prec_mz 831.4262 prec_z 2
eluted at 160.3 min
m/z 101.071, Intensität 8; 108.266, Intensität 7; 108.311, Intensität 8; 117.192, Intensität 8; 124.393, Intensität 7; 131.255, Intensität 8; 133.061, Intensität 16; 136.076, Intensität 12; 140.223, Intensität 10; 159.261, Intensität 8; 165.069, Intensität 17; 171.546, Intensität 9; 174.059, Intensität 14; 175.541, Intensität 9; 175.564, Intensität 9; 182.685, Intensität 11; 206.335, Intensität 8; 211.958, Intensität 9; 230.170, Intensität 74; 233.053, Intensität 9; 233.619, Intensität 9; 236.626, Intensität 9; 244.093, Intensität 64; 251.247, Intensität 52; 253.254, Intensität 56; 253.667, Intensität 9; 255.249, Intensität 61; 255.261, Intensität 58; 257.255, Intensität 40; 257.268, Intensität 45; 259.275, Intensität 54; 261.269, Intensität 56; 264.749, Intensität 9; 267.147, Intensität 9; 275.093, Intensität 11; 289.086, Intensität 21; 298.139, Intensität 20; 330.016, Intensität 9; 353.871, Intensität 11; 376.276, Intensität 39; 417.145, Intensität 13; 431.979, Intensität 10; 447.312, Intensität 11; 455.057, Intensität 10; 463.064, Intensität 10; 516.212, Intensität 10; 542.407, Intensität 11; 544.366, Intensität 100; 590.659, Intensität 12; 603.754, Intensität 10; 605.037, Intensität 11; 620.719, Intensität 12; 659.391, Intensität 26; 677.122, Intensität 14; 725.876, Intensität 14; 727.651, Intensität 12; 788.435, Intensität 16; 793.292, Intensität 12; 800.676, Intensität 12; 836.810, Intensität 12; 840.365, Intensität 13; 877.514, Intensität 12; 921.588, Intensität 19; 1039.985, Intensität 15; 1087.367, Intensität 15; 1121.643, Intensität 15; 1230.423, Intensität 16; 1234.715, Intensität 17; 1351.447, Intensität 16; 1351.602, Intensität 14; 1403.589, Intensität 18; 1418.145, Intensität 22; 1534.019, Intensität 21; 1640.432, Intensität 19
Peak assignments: 376.28 is y1, 447.31 is y2, 544.37 is y3, 659.39 is y4, 174.06 is b1, 289.09 is b2, 417.15 is b3, 516.21 is b4, 101.07 is imm. Q, 230.17 is cleaved tag
Possible identities:
1. [Acetyl]-MDQVM[Oxidation]QLVDPAK[TMT6plex]: 0.99
Error: +0.7 ppm
Backbone bonds with an ion: 8 of 11
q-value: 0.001
Protein match: Protein transport protein SEC61 subunit gamma and related proteins (MGAL_10B067002, A0A8B6DXB6)
Measured neutral mass: 1660.838 Da

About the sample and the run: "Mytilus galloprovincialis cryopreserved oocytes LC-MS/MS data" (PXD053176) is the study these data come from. The sample originates from Mytilus galloprovincialis. The sample: material: oocytes; multiplexed conditions: seawater control, DMSO 1.5 M, ethylene glycol 1.5 M, each cryoprotectant with flash freezing or monitored slow freezing; fraction: 4. Peptides were generated by digestion with trypsin. The instrument in this experiment was LTQ Orbitrap Elite.